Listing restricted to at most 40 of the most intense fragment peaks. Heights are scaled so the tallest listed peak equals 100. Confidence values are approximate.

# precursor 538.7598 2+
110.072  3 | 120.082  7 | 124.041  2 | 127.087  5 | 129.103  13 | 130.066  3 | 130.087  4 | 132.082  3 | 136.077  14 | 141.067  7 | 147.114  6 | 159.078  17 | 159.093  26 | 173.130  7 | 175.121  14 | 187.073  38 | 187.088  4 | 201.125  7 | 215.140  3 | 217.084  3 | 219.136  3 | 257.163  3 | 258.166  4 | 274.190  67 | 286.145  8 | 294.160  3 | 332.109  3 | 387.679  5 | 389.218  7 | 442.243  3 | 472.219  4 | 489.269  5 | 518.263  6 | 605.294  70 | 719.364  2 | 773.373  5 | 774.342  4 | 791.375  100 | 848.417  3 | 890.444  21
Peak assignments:
791.38  y6
605.29  y5
274.19  y2
187.07  b2
159.09  W immonium
890.44  y7
159.08  a2
175.12  y1
286.15  b3
389.22  y3
518.26  y4
387.68  y6-NH3++
774.34  y6-NH3
472.22  b4
332.11  int(SED)
217.08  int(SE)
257.16  y2-NH3
Peptide call: GEVWSEDVR (99%)
Formula: C46H69N13O17 | Mass error: +10.8 ppm | Explained intensity: 78% | Cleavages seen: 7 of 8 | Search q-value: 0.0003 | Protein match: Mitochondrial intermediate peptidase (MIPEP, Q99797) | Residues: 410-418 | Precursor neutral mass: 1075.505 Da

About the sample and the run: The sample was taken from Homo sapiens. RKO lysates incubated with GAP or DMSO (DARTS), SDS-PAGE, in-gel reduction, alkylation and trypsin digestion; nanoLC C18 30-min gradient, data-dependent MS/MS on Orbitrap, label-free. Conditions of this sample: strain: RKO; material: cell lysate; health: colorectal cancer; treatment: vehicle (DMSO). Peptides were produced with trypsin as the protease. How were the spectra acquired? On Orbitrap Fusion Lumos, using HCD.